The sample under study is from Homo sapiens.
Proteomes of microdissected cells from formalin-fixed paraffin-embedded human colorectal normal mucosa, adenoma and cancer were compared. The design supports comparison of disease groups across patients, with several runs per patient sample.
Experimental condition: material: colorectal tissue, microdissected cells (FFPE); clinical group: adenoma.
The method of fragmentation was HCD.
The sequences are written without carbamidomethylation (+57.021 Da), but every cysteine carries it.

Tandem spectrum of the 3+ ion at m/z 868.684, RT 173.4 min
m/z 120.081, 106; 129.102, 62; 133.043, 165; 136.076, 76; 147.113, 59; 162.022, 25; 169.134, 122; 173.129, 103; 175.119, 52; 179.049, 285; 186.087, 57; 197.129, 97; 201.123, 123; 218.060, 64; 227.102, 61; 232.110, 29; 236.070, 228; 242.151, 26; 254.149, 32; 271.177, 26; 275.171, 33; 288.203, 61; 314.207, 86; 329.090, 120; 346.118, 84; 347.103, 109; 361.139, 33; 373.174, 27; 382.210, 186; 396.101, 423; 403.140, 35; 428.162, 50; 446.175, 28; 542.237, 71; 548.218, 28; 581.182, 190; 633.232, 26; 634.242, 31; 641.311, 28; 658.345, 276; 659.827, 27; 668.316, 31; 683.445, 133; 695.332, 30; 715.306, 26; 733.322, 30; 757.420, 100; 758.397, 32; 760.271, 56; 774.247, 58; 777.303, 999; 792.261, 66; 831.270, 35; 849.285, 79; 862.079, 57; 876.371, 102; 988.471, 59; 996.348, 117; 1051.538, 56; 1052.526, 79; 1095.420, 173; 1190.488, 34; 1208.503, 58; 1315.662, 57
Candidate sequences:
1. EGCVCDAGFVLSGDTCVPVGQCGC (99%)
Modified residues: only the fixed ones; Monoisotopic mass: 2603.0219 Da; Explained intensity: 72%; Backbone bonds with an ion: 13 of 23; Source protein: IgGFc-binding protein (FCGBP, Q9Y6R7); Organism: Homo sapiens; Precursor neutral mass: 2603.030 Da; Residues whose order the peaks leave open: E1-C3, C5-A7, S12-C16, P18-V19, G20-Q21
Explained peaks:
imm F: 120.081
imm C(cam): 133.043
int VP-CO: 169.134
int LS-CO: 173.129
y1: 179.049
int GQ: 186.087
int VP: 197.129
int LS: 201.123
y2-H2O: 218.060
y2: 236.070
int PVG: 254.149
b3-H2O: 329.090
int GQC: 346.118
b3: 347.103
int LSGD: 373.174
int PVGQ: 382.210
y3: 396.101
int GQCG: 403.140
b4-H2O: 428.162
b4: 446.175
int PVGQC: 542.237
y5: 581.182
y7-NH3: 760.271
b7-H2O: 774.247
y7: 777.303
b7: 792.261
b8-H2O: 831.270
b8: 849.285
y8: 876.371
b9: 996.348
b10: 1095.420
b11-H2O: 1190.488
b11: 1208.503